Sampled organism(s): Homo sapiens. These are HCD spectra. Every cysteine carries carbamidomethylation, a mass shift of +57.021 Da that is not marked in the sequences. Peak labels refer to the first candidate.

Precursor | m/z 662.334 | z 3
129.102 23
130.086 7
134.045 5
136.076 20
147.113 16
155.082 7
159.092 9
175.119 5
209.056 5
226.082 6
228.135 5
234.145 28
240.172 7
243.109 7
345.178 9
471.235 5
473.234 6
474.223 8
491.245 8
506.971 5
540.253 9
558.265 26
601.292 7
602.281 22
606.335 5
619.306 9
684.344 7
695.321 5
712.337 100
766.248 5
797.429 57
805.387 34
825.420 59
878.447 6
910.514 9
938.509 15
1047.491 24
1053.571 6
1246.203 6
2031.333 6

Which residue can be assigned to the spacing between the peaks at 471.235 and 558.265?
Gap of 87.030 observed, consistent with residue mass 87.032 for serine (S).

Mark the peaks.
y_1 147.113, y_2 234.145, y_4 491.245, y_5 619.306, y_6 805.387, y_8 1047.491, b_4 471.235, b_5 558.265, b_7 712.337, b_8 825.420, b_9 938.509, y_1-H2O 129.102, y_1-NH3 130.086, y_3-H2O 345.178, y_4-H2O 473.234, y_4-NH3 474.223, y_5-H2O 601.292, y_5-NH3 602.281, b_5-H2O 540.253, b_7-NH3 695.321, a_7 684.344, a_8 797.429, a_9 910.514, int(PG) 155.082, int(IN) 228.135, int(NQ) 243.109, W immonium 159.092

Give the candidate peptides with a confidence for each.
{"REANSPGIINQWQQESK": 0.99}

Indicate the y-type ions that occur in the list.
y1, y2, y4, y5, y6 and y8.

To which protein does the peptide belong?
Protein Smaug homolog 1 (SAMD4A, Q9UPU9), residues 60 to 76.